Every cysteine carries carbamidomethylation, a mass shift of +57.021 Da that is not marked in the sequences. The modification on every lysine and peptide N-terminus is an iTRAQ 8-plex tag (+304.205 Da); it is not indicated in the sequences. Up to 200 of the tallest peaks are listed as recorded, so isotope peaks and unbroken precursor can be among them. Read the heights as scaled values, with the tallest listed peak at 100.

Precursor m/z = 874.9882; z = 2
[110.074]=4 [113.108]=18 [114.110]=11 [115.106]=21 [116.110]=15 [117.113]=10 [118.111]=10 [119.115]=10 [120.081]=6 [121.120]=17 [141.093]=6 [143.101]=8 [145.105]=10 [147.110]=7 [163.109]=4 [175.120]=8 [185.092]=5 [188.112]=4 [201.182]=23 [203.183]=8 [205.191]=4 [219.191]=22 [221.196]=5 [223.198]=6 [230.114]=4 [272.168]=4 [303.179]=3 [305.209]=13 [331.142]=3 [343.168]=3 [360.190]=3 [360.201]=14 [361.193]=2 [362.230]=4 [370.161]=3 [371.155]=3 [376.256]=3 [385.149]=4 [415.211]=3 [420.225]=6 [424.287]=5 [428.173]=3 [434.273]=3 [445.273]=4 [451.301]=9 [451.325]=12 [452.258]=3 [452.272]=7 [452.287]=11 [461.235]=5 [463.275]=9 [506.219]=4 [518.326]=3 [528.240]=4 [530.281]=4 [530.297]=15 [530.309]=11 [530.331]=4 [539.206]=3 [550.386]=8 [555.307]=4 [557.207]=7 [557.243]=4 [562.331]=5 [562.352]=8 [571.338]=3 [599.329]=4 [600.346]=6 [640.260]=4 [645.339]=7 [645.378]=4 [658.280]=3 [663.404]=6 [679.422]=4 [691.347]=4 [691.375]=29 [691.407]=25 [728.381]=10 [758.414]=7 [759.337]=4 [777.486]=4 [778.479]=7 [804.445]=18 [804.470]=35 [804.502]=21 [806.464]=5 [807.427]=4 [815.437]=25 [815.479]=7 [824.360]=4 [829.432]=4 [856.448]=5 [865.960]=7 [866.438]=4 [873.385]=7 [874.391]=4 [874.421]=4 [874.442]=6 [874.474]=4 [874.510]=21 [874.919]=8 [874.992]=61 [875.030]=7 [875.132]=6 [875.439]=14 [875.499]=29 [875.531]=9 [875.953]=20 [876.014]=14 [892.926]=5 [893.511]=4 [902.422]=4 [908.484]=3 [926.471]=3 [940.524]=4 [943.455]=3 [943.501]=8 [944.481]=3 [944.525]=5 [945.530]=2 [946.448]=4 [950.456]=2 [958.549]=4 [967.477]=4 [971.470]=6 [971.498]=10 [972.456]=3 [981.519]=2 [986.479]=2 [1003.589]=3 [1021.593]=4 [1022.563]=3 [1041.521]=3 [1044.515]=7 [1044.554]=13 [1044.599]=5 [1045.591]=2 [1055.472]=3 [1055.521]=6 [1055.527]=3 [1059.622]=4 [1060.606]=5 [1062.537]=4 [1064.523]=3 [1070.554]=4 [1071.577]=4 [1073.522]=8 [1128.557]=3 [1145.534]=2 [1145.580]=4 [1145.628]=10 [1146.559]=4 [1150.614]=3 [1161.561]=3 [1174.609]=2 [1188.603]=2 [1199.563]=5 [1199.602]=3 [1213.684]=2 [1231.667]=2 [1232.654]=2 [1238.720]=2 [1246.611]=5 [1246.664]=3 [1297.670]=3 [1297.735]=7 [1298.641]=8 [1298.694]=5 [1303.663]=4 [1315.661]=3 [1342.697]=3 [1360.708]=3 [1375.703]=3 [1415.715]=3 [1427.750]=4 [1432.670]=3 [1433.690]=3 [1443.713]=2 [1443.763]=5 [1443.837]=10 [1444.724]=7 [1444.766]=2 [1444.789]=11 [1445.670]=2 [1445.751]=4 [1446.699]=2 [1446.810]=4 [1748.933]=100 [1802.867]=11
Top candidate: FFEQDVEVK 0.90
Mods: only the fixed ones; Molecular formula: C67[13C]14H125N17[15N]2O23; Calculated monoisotopic mass: 1747.9606 Da; Precursor mass error: +0.7 ppm; Share of listed intensity explained: 16%; Cleavages seen: 8 of 8; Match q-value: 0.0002; Neutral mass: 1747.962 Da; Order not fixed by the main ion series: none
Explained peaks: 113.108 (tag reporter); 114.110 (tag reporter); 115.106 (tag reporter); 116.110 (tag reporter); 117.113 (tag reporter); 118.111 (tag reporter); 119.115 (tag reporter); 121.120 (tag reporter); 305.209 (tag ion); 424.287 (a1+); 451.325 (y1+); 452.287 (b1+); 550.386 (y2+); 679.422 (y3+); 728.381 (b3+); 778.479 (y4+); 856.448 (b4+); 893.511 (y5+); 971.470 (b5+); 1021.593 (y6+); 1070.554 (b6+); 1150.614 (y7+); 1199.563 (b7+); 1297.670 (y8+); 1298.641 (b8+)

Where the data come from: Sample species: Arachis hypogaea. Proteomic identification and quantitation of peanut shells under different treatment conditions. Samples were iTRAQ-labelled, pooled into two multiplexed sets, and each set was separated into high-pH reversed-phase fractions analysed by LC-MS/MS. Sample details: run type: fraction series; material: shell; extract: high-pH reversed-phase peptide fraction; itraq channels: mixed treatment conditions. Protease for the digest: trypsin. The peptides were measured on TripleTOF 5600.